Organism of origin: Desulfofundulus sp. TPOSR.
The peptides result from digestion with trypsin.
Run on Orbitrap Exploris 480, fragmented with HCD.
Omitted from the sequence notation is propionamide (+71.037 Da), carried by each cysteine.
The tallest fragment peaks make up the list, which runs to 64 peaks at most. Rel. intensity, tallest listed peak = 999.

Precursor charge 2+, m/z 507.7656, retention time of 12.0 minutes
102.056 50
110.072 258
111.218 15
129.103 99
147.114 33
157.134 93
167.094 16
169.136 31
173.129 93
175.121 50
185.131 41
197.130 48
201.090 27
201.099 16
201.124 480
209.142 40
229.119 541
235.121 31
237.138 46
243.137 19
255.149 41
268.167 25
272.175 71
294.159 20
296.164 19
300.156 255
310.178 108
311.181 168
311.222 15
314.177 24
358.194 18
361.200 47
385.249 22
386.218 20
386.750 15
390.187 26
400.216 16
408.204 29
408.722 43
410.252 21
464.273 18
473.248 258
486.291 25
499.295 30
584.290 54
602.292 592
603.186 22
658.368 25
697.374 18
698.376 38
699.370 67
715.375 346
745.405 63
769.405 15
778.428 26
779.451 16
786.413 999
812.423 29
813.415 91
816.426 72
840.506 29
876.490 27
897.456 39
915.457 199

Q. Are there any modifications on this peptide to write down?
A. Negative.

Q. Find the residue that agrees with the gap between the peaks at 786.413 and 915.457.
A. The distance between the peaks is 129.044, which fits the residue mass of glutamate (E), 129.043.

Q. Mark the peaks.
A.
175.121 y1
272.175 y2
386.218 y3
473.248 y4
602.292 y5
715.375 y6
358.194 y6 2+
786.413 y7
915.457 y8
229.119 b2
300.156 b3
255.149 y2-NH3
201.124 a2
157.134 int AI-CO
185.131 int AI
201.090 int EA
243.137 int IE
102.056 E immonium

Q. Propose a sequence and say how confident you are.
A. VEAIESNPR
Posterior probability: 99%